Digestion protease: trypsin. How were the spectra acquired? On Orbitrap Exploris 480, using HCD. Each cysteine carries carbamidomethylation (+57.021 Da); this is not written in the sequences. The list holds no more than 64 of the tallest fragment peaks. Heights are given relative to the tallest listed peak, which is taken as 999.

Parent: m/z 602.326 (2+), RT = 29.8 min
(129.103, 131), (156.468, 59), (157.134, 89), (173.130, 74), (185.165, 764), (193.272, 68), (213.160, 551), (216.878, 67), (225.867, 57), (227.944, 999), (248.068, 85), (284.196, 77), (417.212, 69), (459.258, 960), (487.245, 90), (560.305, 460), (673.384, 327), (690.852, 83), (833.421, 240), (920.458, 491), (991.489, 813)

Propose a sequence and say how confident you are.
VLASCLTPSGAK
Est. probability: 99%

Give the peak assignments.
y(1)-H2O = 129.10; a(2) = 185.17; b(2) = 213.16; b(3) = 284.20; y(8)^2 = 417.21; y(5) = 459.26; y(10)-H2O^2 = 487.25; y(6) = 560.31; y(7) = 673.38; y(8) = 833.42; y(9) = 920.46; y(10) = 991.49

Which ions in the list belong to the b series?
b2 and b3.

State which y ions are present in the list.
y5, y6, y7, y8, y9 and y10.

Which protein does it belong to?
11-cis retinol dehydrogenase (Rdh5, G5BBA6, Heterocephalus glaber), residues 55 to 66.

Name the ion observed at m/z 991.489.
The peak at m/z 991.489 is the ion y(10), which here means the last 10 residues (ASCLTPSGAK), charge 1+.